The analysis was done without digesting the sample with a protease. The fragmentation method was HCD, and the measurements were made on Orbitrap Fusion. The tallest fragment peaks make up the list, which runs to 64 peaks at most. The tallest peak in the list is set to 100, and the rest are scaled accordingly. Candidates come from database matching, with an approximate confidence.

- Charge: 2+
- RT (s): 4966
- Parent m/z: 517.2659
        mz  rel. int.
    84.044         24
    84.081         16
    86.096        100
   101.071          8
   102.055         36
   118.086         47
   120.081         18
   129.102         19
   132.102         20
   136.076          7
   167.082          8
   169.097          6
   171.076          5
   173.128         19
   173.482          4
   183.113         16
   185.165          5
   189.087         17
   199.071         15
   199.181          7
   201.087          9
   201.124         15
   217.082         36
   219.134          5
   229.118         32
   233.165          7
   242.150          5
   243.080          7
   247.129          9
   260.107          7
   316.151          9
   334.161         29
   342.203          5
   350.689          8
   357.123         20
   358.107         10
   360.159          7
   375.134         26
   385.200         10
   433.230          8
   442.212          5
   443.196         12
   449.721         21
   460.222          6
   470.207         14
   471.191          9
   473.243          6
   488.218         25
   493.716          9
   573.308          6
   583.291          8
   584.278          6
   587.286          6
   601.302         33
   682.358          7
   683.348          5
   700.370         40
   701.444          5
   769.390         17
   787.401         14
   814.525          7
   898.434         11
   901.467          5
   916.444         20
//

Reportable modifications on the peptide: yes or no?
None.

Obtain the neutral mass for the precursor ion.
Mass (neutral) 1032.517 Da, computed as (m/z − 1.00728) × 2.

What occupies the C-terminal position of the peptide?
The residue is valine (V).

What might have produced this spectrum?
QMDIIVSEV [near certain]

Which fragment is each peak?
84.044 [imm(E-H2O)], 86.096 [imm(L/I)], 101.071 [a1], 102.055 [imm(E)], 118.086 [y1], 189.087 [internal SE-CO], 199.071 [internal SE-H2O], 217.082 [internal SE], 229.118 [y2-H2O], 243.080 [b2-NH3], 247.129 [y2], 260.107 [b2], 316.151 [y3-H2O], 334.161 [y3], 342.203 [internal DII], 357.123 [b3-H2O], 358.107 [b3-NH3], 360.159 [internal MDI], 375.134 [b3], 433.230 [y4], 460.222 [a4], 470.207 [b4-H2O], 471.191 [b4-NH3], 473.243 [internal MDII], 488.218 [b4], 573.308 [a5], 583.291 [b5-H2O], 584.278 [b5-NH3], 601.302 [b5], 682.358 [b6-H2O], 683.348 [b6-NH3], 700.370 [b6], 769.390 [b7-H2O], 787.401 [b7], 898.434 [b8-H2O], 916.444 [b8]

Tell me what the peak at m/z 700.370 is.
The signal at m/z 700.370 corresponds to b6, namely the first 6 residues (QMDIIV), charge 1+.

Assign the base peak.
m/z 86.096 is due to imm(L/I), that is, the immonium ion of leucine or isoleucine.